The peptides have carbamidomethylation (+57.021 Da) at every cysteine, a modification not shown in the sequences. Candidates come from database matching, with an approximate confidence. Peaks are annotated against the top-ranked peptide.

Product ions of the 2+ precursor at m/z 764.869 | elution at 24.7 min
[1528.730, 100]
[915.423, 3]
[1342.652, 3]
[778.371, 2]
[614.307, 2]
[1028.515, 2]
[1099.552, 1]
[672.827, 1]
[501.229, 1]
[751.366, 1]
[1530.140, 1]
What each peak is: 778.37 [y6], 915.42 [y7 +H], 1028.52 [y8 +L], 1099.55 [y9 +A], 1342.65 [y11 +DQ], 501.23 [b5], 614.31 [b6 +L], 751.37 [b7 +H], 1528.73 [p]
Rank 1: SVDQALHMTELER
P(correct): 0.90
PTMs: none; Monoisotopic mass: 1527.7351 Da; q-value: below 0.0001; Organism: Periconia digitata

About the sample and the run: Organism(s): Periconia digitata. Conditions of this sample: strain: Y3 (CNCM I-4278); material: mycelium. Enzymatic digestion was performed using trypsin. Analysis was carried out on timsTOF Pro.